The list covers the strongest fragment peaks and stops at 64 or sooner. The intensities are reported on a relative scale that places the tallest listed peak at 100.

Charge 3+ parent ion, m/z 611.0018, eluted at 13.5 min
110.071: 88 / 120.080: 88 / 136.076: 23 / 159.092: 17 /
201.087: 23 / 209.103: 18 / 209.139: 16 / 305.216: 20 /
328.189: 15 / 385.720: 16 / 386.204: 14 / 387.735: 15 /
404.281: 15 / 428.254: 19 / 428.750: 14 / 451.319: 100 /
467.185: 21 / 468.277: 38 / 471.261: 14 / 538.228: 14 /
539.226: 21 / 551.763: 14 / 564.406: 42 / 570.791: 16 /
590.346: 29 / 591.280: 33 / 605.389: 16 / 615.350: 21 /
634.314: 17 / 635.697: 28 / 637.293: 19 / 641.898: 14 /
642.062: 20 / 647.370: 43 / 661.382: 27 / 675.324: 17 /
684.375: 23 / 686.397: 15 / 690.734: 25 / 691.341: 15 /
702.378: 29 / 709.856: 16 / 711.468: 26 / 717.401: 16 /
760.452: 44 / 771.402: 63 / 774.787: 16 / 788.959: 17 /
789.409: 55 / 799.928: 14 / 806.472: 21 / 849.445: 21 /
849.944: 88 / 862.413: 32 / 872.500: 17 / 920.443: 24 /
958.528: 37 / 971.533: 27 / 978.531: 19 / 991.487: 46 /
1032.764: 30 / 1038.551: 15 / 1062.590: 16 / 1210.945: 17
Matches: {"(tmtpro)-YFSSMAEFLK(tmtpro)": "confident, 99%"}
Mods: a TMTpro tag on the N-terminus and a TMTpro tag on K10; Precursor mass error: -2.6 ppm; Matched intensity: 34%; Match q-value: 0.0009; From protein: U4/U6 small nuclear ribonucleoprotein Prp31 (PRPF31, Q8WWY3); Protein positions: 479-488; Protein's organism: Homo sapiens; Residues whose order the peaks leave open: none
Peak labels: {"451.319": "y1", "564.406": "y2", "711.468": "y3", "468.277": "b1", "615.350": "b2", "702.378": "b3", "789.409": "b4", "920.443": "b5", "991.487": "b6", "684.375": "b3-H2O", "771.402": "b4-H2O", "120.080": "Imm-F", "136.076": "Imm-Y", "305.216": "intact tag"}

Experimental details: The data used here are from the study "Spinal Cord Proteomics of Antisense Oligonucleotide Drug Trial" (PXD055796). Organism: Homo sapiens. Recorded for this sample: run type: fraction series; material: spinal cord tissue; extract: high-pH reversed-phase peptide fraction; fraction: 25. The proteins had been digested by trypsin. Acquisition details: instrument Orbitrap Astral, fragmentation HCD.